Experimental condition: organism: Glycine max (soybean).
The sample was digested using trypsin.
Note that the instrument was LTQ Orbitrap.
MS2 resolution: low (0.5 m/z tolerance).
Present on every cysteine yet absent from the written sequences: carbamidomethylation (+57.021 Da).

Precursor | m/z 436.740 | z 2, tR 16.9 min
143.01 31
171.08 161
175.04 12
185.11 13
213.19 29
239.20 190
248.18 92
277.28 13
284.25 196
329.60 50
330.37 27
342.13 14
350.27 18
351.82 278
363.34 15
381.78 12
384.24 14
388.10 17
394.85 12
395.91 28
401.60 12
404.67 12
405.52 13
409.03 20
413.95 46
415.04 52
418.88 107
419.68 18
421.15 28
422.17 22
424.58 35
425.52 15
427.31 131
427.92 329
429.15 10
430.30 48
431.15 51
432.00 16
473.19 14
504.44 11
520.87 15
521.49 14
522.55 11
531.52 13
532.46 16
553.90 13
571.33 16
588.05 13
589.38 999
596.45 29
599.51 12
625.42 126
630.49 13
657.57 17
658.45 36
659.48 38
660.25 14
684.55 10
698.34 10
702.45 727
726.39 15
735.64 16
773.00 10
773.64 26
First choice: VALPEDTK
Estimated probability: 98%
Alternative assignments: none
Formula: C38H65N9O14
Neutral mass: 871.465 Da
Stretches of unproven order: V1-A2, P4-D6, T7-K8
Assignments: 171.08 b2 | 248.18 y2 | 284.25 b3 | 351.82 y6(2+) | 427.92 precursor-18(2+) | 589.38 y5 | 625.42 b6 | 702.45 y6